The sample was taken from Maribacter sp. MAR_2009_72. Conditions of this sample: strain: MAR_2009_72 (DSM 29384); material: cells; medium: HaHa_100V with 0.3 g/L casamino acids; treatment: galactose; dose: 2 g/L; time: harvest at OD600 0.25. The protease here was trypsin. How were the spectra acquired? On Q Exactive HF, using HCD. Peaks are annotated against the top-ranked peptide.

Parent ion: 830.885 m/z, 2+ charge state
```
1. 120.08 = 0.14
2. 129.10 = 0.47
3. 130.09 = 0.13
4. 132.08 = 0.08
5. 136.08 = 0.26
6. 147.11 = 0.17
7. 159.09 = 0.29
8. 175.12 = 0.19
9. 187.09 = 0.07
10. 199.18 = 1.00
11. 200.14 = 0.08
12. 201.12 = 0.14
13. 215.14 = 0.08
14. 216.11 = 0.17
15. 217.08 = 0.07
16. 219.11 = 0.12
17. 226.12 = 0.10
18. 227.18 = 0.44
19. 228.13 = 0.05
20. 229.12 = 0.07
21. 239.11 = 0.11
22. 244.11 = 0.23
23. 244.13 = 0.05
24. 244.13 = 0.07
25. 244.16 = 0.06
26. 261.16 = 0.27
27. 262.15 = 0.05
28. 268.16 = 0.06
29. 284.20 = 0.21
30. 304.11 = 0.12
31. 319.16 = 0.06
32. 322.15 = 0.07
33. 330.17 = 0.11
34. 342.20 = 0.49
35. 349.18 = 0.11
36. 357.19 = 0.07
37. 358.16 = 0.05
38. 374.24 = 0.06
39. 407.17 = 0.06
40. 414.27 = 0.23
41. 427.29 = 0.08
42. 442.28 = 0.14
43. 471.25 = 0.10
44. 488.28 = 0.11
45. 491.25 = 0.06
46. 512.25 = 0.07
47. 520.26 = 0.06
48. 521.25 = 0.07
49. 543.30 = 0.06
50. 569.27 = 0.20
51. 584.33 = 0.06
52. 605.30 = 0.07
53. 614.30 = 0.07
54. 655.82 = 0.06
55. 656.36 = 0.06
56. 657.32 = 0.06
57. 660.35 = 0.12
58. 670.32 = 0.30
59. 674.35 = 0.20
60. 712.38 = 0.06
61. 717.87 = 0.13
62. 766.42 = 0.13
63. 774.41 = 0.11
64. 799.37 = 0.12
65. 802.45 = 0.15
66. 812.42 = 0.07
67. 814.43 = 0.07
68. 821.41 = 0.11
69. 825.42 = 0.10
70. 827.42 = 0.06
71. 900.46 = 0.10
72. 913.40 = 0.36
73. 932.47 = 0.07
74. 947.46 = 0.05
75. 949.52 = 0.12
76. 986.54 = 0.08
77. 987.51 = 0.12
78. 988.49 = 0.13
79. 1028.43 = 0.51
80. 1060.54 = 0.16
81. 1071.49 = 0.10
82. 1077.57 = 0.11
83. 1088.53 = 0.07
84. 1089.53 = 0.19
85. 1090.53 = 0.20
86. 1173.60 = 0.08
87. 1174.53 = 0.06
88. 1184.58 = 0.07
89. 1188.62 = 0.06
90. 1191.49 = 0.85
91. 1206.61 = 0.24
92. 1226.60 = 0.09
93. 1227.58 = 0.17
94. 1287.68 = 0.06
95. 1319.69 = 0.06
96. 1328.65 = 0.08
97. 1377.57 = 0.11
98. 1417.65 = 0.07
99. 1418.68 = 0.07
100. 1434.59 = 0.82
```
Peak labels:
y1 +R: 175.12
y2 +S: 262.15
y3 +S: 349.18
y4 +Y: 512.25
y5 +G: 569.27
y6 +T: 670.32
y8 +NE: 913.40
y9 +D: 1028.43
y10 +Y: 1191.49
y11 +W: 1377.57
y12 +G: 1434.59
b2 +II: 227.18
b3 +G: 284.20
a2: 199.18
IGW internal: 357.19
GWY internal: 407.17
IGWY internal: 520.26
imm(Y): 136.08
imm(W): 159.09
Best match: IIGWYDNETGYSSR
Chance of being right: 99%
Theoretical neutral mass: 1659.7529 Da
Bond coverage: 11 of 13
Precursor neutral mass: 1659.755 Da
Order taken from the database: N7-E8
Another precursor seems to contribute: ILDIEQFKADNLNK (2+), giving y1 147.11, y2 261.16, b3 342.20, y4 488.28, b5 584.33, y6 674.35, y8 949.52, y9 1077.57, y10 1206.61, y11 1319.69